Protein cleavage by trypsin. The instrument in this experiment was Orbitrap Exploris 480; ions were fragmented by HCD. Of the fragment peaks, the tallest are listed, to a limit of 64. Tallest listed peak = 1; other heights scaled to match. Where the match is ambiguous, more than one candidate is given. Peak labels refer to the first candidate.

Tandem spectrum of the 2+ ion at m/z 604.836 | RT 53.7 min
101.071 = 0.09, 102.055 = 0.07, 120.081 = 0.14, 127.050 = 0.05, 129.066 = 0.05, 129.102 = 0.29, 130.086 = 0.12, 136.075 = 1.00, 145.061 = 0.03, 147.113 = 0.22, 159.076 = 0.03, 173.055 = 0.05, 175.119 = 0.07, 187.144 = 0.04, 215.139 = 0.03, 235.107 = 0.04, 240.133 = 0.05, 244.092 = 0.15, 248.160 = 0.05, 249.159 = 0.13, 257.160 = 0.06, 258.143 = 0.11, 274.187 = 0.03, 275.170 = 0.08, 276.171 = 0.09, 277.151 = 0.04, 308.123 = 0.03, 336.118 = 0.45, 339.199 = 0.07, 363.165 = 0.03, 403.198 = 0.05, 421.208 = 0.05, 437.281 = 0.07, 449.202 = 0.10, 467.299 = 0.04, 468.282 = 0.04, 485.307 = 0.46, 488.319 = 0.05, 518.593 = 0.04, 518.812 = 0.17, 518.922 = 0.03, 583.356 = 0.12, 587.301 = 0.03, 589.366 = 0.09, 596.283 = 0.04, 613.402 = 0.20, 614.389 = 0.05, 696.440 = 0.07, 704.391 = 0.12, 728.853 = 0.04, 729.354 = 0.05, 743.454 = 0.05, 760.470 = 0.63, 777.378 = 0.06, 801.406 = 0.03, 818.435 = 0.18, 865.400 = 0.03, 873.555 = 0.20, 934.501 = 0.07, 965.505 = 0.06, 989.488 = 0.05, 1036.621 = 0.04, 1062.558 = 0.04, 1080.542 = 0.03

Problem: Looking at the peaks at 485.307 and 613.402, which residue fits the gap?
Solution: The step is 128.095; lysine (K) has residue mass 128.095 and matches it.

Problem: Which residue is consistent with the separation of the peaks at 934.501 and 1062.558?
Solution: Difference 128.057, in line with glutamine (Q) (residue mass 128.059).

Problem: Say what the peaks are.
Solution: 147.11 (y1), 275.17 (y2), 485.31 (y4), 613.40 (y5), 760.47 (y6), 873.56 (y7), 437.28 (y7(2+)), 1036.62 (y8), 518.81 (y8(2+)), 173.06 (b2), 336.12 (b3), 449.20 (b4), 934.50 (b8), 1062.56 (b9), 129.10 (y1-H2O), 130.09 (y1-NH3), 257.16 (y2-H2O), 258.14 (y2-NH3), 467.30 (y4-H2O), 468.28 (y4-NH3), 145.06 (a2), 308.12 (a3), 421.21 (a4), 276.17 (internal-FK), 101.07 (Q immonium), 120.08 (F immonium), 136.08 (Y immonium)

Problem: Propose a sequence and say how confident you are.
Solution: GDYIFKPIQK
Confidence: 99%
Lower-ranked matches: none

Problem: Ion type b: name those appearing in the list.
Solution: b2, b3, b4, b8 and b9.

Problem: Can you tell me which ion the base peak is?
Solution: m/z 136.075: Y immonium, the immonium ion of tyrosine.

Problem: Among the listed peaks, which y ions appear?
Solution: y1, y2, y4, y5, y6, y7 and y8.